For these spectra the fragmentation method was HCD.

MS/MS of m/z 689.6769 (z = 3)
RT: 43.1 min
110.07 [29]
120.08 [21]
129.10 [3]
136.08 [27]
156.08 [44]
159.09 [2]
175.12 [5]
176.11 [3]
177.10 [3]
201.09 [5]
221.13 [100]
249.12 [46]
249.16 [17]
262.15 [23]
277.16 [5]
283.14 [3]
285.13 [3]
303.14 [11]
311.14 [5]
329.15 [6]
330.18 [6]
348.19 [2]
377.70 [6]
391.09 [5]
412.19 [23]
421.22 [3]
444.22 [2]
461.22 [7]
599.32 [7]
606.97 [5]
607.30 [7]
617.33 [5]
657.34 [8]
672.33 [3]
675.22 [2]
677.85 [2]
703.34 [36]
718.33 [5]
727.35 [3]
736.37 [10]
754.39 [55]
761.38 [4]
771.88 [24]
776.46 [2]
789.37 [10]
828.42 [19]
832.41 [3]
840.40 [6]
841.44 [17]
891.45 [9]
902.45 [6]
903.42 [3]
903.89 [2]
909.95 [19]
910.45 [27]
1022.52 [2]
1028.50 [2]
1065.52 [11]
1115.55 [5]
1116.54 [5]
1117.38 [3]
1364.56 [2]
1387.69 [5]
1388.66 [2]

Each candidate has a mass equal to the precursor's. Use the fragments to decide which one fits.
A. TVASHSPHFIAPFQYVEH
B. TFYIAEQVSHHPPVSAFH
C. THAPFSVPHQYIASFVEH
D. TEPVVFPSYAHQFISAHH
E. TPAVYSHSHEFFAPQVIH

Choice B, TFYIAEQVSHHPPVSAFH.

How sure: very strong
Interpreted peaks:
y1	156.08
y2	303.14
y4	461.22
y6	657.34
y7	754.39
y7 2+	377.70
y8	891.45
y9	1028.50
y10	1115.55
y13 2+	736.37
y14 2+	771.88
y15 2+	828.42
y16 2+	909.95
y16 3+	606.97
b2	249.12
b3	412.19
y2-H2O	285.13
y13-H2O 2+	727.35
a2	221.13
int(AE)	201.09
int(YI-CO)	249.16
int(YI)	277.16
int(FY-CO)	283.14
int(FY)	311.14
int(AEQ)	329.15
int(YIA)	348.19
int(PPVSAF)	599.32
H immonium	110.07
F immonium	120.08
Y immonium	136.08
y16 3+ iso1	607.30
y16 2+ iso1	910.45
y10 iso1	1116.54